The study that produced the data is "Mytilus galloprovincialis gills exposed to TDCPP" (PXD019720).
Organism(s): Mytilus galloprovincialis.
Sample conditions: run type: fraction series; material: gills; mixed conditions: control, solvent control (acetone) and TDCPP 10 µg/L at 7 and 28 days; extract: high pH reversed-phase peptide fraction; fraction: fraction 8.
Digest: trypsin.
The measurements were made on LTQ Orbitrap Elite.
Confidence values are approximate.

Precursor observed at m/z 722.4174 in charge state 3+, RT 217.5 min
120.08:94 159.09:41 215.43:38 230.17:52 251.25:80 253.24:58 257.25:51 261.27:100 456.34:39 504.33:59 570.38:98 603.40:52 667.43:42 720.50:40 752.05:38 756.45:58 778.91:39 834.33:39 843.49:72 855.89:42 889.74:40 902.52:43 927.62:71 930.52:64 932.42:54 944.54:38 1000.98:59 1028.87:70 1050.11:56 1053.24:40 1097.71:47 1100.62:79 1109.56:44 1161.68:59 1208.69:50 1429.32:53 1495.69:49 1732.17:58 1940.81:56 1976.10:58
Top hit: [TMT6plex]-LLNWSSLGISDFVQK[TMT6plex]
ID confidence: confident
Modifications: a TMT 6/10/11-plex tag on the N-terminus and a TMT 6/10/11-plex tag on K15 | Molecular formula: C95[13C]8H163N21[15N]2O27 | Precursor error: +0.3 ppm | Explained intensity: 34% | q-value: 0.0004 | Neutral mass: 2164.230 Da | Order not fixed by the main ion series: L1-L2, L7-G8, I9-F12, Q14-K15
Annotated peaks: y2 (504.33) | y3 (603.40) | b2 (456.34) | b3 (570.38) | b4 (756.45) | b5 (843.49) | b6 (930.52) | b8 (1100.62) | a6 (902.52) | immonium F (120.08) | immonium W (159.09) | tag ion (230.17)